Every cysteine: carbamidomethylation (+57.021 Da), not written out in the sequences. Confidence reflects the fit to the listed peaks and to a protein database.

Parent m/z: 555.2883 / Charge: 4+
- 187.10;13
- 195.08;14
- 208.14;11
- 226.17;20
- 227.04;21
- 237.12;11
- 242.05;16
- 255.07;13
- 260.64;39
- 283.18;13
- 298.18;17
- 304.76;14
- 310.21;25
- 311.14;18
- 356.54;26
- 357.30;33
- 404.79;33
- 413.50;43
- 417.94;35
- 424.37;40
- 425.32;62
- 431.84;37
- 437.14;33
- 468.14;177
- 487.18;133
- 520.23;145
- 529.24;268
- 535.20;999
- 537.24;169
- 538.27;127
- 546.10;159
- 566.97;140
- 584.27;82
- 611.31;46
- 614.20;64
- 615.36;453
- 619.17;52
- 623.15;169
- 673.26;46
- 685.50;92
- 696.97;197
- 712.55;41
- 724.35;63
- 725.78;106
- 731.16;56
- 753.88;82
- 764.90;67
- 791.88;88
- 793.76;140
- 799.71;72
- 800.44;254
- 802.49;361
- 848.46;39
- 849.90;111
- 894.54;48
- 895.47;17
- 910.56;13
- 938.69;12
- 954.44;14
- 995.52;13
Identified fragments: 260.64 y4++, 310.21 y5++, 357.30 y3, 468.14 b4, 487.18 b8++, 520.23 y4, 529.24 y9-H2O++ or y14-H2O+++, 566.97 y10++, 584.27 y15+++, 615.36 b5, 619.17 y5, 623.15 y11++, 673.26 y6-NH3, 696.97 y12++, 712.55 b6, 753.88 y13++, 764.90 b13++, 791.88 b14-NH3++ or b14-H2O++, 800.44 b14++, 802.49 y14++, 849.90 b15++
Match: R[Label:13C(6)15N(4)]STIFPNFIGHTFAVYDGR[Label:13C(6)15N(4)]
Confidence: confident, 99%
Lower-ranked matches: none close
Modified residues: a heavy SILAC label on R1 and a heavy SILAC label on R19
Formula: C90[13C]12H148N20[15N]8O27
Share of listed intensity explained: 52%
Bond coverage: 10 of 18
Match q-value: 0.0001
From protein: Small ribosomal subunit protein uS19 (rpsS, A6QJ88)
Protein positions: 37-55
Taxon: Staphylococcus aureus
Precursor neutral mass: 2217.124 Da

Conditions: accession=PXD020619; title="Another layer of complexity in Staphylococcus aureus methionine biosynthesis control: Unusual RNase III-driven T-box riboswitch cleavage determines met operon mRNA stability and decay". Material from Staphylococcus aureus subsp. aureus str. Newman was analysed. Sample details: strain: Newman; material: cells; medium: chemically defined medium without methionine; treatment: methionine addition after methionine deprivation; dose: 10 mM methionine. The digestion used trypsin. Fragments were measured at unit resolution, so match them within 0.5 m/z.